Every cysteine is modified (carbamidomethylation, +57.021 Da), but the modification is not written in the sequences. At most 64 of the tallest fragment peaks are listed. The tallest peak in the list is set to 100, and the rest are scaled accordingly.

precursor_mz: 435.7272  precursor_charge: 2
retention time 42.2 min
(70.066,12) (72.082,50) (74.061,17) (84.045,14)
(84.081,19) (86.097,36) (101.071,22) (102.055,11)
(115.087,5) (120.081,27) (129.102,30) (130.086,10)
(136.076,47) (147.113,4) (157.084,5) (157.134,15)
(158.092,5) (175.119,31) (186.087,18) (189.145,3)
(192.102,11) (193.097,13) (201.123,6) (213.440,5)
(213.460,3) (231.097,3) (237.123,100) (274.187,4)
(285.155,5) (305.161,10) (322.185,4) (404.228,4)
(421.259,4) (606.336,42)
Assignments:
237.123 → a2
72.082 → V immonium
136.076 → Y immonium
606.336 → y5
175.119 → y1
120.081 → F immonium
101.071 → Q immonium
186.087 → int(GQ)
74.061 → a1
84.045 → Q-NH3 immonium
305.161 → y2-NH3
158.092 → y1-NH3
285.155 → int(GQV)
322.185 → y2
404.228 → y3-NH3
421.259 → y3
Candidates:
1. TYGQVFR (0.95)
Modifications: none; Molecular formula: C40H59N11O11; Calculated mass: 869.4396 Da; Precursor mass error: +0.3 ppm; Matched intensity: 67%; Measured neutral mass: 869.440 Da; Residues whose order the peaks leave open: T1-Y2, G3-Q4

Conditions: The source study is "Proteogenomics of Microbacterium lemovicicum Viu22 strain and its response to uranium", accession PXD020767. The sample is from Microbacterium sp. LEw-1055. Sample conditions: strain: Viu22. The protein sample was treated with trypsin for digestion. The instrument used was Q Exactive HF.